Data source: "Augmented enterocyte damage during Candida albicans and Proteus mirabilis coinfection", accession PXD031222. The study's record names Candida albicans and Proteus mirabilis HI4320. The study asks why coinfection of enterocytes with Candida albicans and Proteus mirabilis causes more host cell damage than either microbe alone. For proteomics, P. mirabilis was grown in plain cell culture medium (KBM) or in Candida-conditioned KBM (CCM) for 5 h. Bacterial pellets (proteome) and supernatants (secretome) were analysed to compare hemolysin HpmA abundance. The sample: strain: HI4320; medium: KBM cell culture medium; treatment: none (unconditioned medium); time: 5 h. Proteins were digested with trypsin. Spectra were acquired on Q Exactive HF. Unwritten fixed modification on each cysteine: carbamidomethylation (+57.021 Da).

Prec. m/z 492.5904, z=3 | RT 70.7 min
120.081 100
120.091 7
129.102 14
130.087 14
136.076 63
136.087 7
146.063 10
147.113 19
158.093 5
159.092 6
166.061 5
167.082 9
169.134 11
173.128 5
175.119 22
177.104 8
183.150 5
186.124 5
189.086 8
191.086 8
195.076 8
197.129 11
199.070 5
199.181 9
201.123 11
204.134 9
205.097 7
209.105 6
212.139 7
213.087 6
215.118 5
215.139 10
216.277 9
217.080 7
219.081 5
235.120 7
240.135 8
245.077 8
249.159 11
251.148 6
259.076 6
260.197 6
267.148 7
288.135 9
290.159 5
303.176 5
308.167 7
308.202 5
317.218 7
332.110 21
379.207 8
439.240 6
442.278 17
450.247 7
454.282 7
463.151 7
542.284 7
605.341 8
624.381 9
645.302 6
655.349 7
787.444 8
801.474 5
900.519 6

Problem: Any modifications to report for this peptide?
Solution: No, nothing to report.

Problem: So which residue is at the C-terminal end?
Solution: The residue is lysine (K).

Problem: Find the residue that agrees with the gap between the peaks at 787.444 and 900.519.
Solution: A residue mass of 113.084, that of leucine or isoleucine (L/I), matches the observed gap of 113.075.

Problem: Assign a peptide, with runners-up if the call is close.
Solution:
#1 MSEDIIYGIHAVK: 99%

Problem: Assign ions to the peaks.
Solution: 136.08: imm(Y) | 332.11: internal-SED | 147.11: y1 | 130.09: y1-NH3 | 129.10: y1-H2O | 624.38: y6 | 379.21: internal-GIHA | 191.09: a2 | 787.44: y7 | 463.15: b4 | 454.28: y4 | 317.22: y3 | 900.52: y8 | 219.08: b2